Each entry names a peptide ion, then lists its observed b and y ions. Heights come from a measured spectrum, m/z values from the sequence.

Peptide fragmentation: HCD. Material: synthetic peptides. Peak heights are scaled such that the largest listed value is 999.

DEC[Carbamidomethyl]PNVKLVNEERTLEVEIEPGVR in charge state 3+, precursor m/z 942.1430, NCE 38
<pre>
175.119[751] (y1)
245.077[230] (b2)
405.107[241] (b3)
428.262[999] (y4)
557.304[62] (y5)
670.388[130] (y6)
699.391[71] (y12++)
763.912[150] (y13++)
799.431[67] (y7)
885.455[116] (y15++)
898.499[144] (y8)
934.989[251] (y16++)
991.531[432] (y17++)
1027.542[57] (y9)
1055.579[463] (y18++)
1105.113[188] (y19++)
1140.626[61] (y10)
1162.134[115] (y20++)
1210.661[278] (y21++)
1241.674[47] (y11)
</pre>

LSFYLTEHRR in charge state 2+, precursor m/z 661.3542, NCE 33
<pre>
175.119[999] (y1)
201.123[154] (b2)
331.220[47] (y2)
348.192[173] (b3)
349.688[60] (y5++)
406.230[113] (y6++)
468.279[365] (y3)
487.762[157] (y7++)
511.255[138] (b4)
561.296[353] (y8++)
597.322[90] (y4)
604.812[360] (y9++)
624.339[36] (b5)
698.369[207] (y5)
811.453[108] (y6)
854.429[43] (b7)
974.517[115] (y7)
991.488[37] (b8)
1121.585[45] (y8)
1147.589[270] (b9)
</pre>

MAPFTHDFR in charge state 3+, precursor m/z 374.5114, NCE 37
<pre>
175.119[302] (y1)
203.085[47] (b2)
287.640[181] (y4++)
322.187[999] (y2)
338.164[55] (y5++)
343.160[10] (b6++)
411.698[17] (y6++)
437.214[151] (y3)
447.206[10] (b4)
574.273[144] (y4)
675.321[221] (y5)
822.389[156] (y6)
</pre>

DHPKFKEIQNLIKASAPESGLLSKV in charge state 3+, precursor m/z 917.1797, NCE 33
<pre>
246.181[151] (y2)
253.093[999] (b2)
333.213[186] (y3)
446.297[70] (y4)
478.241[41] (b4)
619.320[69] (b10++)
625.309[29] (b5)
643.869[74] (y13++)
675.862[120] (b11++)
703.435[59] (y7)
732.404[78] (b12++)
831.970[67] (b14++)
832.477[70] (y8)
911.005[65] (b16++)
929.530[268] (y9)
995.531[49] (b8)
1000.567[75] (y10)
1087.599[173] (y11)
1096.079[68] (b20++)
1123.589[45] (b9)
1136.649[65] (y21++)
1152.621[42] (b21++)
1158.636[150] (y12)
1209.163[41] (b22++)
1249.223[114] (y23++)
1286.731[129] (y13)
</pre>

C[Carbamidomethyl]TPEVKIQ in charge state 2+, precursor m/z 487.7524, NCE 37
<pre>
147.076[664] (y1)
260.160[575] (y2)
262.086[467] (b2)
357.213[932] (y6++)
388.255[999] (y3)
487.324[660] (y4)
587.249[12] (b5)
616.366[407] (y5)
713.419[540] (y6)
</pre>

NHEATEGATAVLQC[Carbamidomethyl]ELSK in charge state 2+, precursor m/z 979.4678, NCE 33
<pre>
147.113[101] (y1)
234.145[100] (y2)
252.109[999] (b2)
381.152[598] (b3)
452.189[147] (b4)
636.302[310] (y5)
764.361[189] (y6)
877.445[455] (y7)
976.513[208] (y8)
1148.598[322] (y10)
1194.575[139] (b12)
1276.657[216] (y12)
</pre>

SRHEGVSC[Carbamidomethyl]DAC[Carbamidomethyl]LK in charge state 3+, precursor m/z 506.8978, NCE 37
<pre>
147.113[137] (y1)
191.103[105] (b3++)
244.140[181] (b2)
255.625[199] (b4++)
260.197[152] (y2)
284.135[999] (b5++)
333.670[104] (b6++)
377.186[95] (b7++)
381.199[338] (b3)
383.665[58] (y6++)
420.228[239] (y3)
427.181[11] (y7++)
457.201[24] (b8++)
491.265[312] (y4)
510.242[215] (b4)
514.714[202] (b9++)
550.233[97] (b10++)
567.263[782] (b5)
606.292[366] (y5)
630.248[8] (b11++)
666.332[185] (b6)
753.364[49] (b7)
766.322[203] (y6)
853.354[365] (y7)
952.423[19] (y8)
1009.444[21] (y9)
1028.421[35] (b9)
1099.458[25] (b10)
1138.487[5] (y10)
</pre>